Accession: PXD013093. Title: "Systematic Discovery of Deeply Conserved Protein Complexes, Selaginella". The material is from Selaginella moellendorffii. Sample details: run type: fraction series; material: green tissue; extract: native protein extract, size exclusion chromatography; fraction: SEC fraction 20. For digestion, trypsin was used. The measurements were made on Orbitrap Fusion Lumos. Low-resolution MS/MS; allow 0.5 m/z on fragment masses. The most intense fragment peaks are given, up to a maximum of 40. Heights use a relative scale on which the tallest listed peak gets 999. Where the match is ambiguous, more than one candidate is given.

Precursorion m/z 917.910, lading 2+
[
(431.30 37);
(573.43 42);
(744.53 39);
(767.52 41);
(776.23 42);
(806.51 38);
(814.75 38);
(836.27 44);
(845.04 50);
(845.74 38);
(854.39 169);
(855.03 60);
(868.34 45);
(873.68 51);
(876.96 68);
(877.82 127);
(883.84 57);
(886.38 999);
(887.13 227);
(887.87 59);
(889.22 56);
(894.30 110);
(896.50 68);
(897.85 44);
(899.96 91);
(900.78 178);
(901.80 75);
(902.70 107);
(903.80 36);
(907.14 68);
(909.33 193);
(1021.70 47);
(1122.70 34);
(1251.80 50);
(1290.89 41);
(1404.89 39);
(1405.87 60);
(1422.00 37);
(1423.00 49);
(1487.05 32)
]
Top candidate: FHEGLTESQM[+15.9949]IDHM[+15.9949]K
Confidence in the match: 99%
Not ruled out: none close
Formula: C77H119N21O27S2; Cleavages seen: 6 of 14; Precursor neutral mass: 1833.805 Da; Order not fixed by the main ion series: F1-H2, G4-L5, T6-E7, S8-Q9, M10-D12, H13-K15
Marked peaks: 431.30 (y3+) | 776.23 (y13++) | 806.51 (y6+) | 814.75 (b7+) | 873.68 (a8+) | 909.33 (prec-H2O++) | 1021.70 (y8+) | 1251.80 (y10+) | 1422.00 (y12+)